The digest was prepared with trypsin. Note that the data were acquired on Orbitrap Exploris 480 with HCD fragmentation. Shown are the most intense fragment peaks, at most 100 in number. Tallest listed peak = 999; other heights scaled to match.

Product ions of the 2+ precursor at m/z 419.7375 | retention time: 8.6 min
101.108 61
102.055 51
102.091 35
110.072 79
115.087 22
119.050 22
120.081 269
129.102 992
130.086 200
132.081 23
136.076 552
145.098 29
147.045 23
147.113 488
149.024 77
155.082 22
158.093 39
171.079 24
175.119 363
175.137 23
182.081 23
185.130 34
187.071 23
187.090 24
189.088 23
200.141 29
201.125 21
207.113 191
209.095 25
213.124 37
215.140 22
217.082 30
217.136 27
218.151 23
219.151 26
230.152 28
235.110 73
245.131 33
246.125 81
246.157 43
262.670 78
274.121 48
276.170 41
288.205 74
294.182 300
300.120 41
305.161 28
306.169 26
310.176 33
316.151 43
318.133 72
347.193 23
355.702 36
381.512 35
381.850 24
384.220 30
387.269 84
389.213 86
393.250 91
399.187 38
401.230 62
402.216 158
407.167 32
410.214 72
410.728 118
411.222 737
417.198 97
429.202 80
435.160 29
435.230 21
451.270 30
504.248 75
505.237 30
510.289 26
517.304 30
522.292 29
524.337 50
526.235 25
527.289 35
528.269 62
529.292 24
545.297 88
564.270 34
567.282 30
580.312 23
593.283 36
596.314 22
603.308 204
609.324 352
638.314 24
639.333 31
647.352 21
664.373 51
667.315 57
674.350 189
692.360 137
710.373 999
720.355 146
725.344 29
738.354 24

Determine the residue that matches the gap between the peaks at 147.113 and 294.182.
Subtraction gives 147.069, which matches the residue mass of phenylalanine (F) (147.068).

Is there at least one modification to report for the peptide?
No, none.

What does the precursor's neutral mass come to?
Subtract 1.00728 from the m/z and multiply the result by 2: 837.460 Da.

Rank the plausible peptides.
KTSEVFK (firm)

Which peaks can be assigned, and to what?
a1 101.108, Imm-E 102.055, Imm-F 120.081, y1-H2O 129.102, y1-NH3 130.086, y1 147.113, int. TS 189.088, b2-NH3 213.124, int. SE 217.082, b2 230.152, y2-H2O 276.170, y2 294.182, int. SEV 316.151, y3 393.250, parent-H2O++ 410.728, parent-NH3++ 411.222, int. TSEV 417.198, b4-NH3 429.202, y4 522.292, b5-NH3 528.269, b5 545.297, y5 609.324, b6-H2O 674.350, b6 692.360, y6 710.373

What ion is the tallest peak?
For m/z 710.373, the assignment is y6: the last 6 residues (TSEVFK), charge 1+.

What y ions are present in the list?
y1, y2, y3, y4, y5 and y6.

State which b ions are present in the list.
b2, b5 and b6.

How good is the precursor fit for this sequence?
The m/z should be 419.7371 in theory, so the error is +1.0 ppm.